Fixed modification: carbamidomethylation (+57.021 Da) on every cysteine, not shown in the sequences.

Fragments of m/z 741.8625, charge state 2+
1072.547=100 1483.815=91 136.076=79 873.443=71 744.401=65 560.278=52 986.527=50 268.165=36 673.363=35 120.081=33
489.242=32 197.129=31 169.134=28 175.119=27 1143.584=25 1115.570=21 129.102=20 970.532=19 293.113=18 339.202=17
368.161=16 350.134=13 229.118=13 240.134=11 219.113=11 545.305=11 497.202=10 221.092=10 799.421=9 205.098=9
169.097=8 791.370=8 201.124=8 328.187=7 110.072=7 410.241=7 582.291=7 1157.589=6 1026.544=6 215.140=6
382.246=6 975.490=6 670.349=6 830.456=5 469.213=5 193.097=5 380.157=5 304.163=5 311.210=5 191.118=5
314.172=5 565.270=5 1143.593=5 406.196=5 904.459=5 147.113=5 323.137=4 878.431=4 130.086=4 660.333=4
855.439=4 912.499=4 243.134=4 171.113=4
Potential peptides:
* FGYELEAIAGQER: 0.99
Elemental formula: C66H99N17O22; Precursor mass error: -3.1 ppm; Matched intensity: 50%; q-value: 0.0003; Protein: Alpha-1,4 glucan phosphorylase (LOC100827967, I1HTF8); Protein's organism: Brachypodium distachyon; Observed mass: 1481.710 Da; Stretches of unproven order: F1-G2, G10-Q11
Assignments:
  136.08 imm Y
  873.44 y8
  744.40 y7
  560.28 y5
  986.53 y9
  673.36 y6
  120.08 imm F
  489.24 y4
  175.12 y1
  1115.57 y10
  293.11 YE internal
  368.16 b3
  350.13 GYE internal
  497.20 b4
  221.09 GY internal
  205.10 b2
  215.14 EL-CO internal
  193.10 GY-CO internal
  304.16 y2
  314.17 LEA internal
  406.20 YEL internal
  855.44 y8-H2O
  243.13 EL internal

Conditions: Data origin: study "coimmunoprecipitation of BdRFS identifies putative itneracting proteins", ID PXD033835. Sample source (organism): Brachypodium distachyon. Cleavage enzyme: trypsin. Acquired on Q Exactive HF. Processing: isotope clusters collapsed and converted to charge 1; other peaks left as measured.